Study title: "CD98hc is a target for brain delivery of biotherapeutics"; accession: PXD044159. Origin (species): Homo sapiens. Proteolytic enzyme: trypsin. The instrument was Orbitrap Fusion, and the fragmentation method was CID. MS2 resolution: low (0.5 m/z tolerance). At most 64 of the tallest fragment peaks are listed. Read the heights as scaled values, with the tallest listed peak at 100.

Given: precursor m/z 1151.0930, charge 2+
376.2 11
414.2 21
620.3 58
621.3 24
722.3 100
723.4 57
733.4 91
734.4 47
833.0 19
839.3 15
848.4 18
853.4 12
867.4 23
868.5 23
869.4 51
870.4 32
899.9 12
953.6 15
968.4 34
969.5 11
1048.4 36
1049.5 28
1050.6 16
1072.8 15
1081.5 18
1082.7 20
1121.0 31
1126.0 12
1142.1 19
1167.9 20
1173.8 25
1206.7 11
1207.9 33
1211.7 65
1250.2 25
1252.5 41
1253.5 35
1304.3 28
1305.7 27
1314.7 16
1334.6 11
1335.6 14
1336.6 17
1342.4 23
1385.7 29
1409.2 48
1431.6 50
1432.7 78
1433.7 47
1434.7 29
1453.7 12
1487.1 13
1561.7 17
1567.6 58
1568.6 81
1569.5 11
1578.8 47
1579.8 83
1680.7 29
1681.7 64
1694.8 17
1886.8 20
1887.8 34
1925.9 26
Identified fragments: y1 +K[TMT6plex] (376.2), y3 +PF (620.3), y4 +L (733.4), y5 +D (848.4), y7 +AE (1048.4), y10 +GN[Deamidated]D (1335.6), y11 +P (1432.7), y12 +F (1579.8), y13 +D (1694.8), b4 (722.3), b5 +F (869.4), b11 (1453.7), b12 +D (1568.6), b13 +L (1681.7), b15 +PF (1925.9), y12-18 (1561.7), prec-18^2 (1142.1), y3 isotope (621.3), b4 isotope (723.4), y4 isotope (734.4), b5 isotope (870.4), y7 isotope (1049.5), y11 isotope (1433.7), b12 isotope (1569.5)
Sequence: [TMT6plex]-TLYDFPGN[Deamidated]DAEDLPFK[TMT6plex] (toss-up)
Observed mass: 2300.171 Da